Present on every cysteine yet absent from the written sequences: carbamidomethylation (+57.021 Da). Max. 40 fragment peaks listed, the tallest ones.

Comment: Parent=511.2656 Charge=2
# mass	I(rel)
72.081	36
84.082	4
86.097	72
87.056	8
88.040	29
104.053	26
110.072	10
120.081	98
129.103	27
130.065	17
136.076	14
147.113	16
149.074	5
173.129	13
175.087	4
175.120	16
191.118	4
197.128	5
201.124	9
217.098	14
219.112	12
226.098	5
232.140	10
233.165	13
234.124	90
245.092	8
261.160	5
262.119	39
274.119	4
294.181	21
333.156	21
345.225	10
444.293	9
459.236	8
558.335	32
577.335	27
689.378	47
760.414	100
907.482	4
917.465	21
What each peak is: 175.12 y1 | 232.14 y2 | 345.23 y3 | 444.29 y4 | 558.34 y5 | 689.38 y6 | 760.41 y7 | 907.48 y8 | 262.12 b2 | 333.16 b3 | 245.09 b2-NH3 | 87.06 a1 | 234.12 a2 | 191.12 int FA-CO | 219.11 int FA | 72.08 immonium V | 86.10 immonium L/I | 104.05 immonium M | 120.08 immonium F
Rank 1: NFAMNVLGR
Probability correct: 0.99
Next best: none close
Modified residues: none
Theoretical neutral mass: 1020.5175 Da
Bond coverage: 8 of 8
Protein: Nuclear pore membrane glycoprotein 210 (NUP210, Q8TEM1)
Location: 1238-1246
Species: Homo sapiens
Neutral mass: 1020.517 Da

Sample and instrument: The biological material was derived from Homo sapiens. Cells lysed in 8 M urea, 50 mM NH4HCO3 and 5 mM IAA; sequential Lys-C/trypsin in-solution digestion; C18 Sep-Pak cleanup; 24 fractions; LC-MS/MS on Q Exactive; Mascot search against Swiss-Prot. Fragmented using HCD.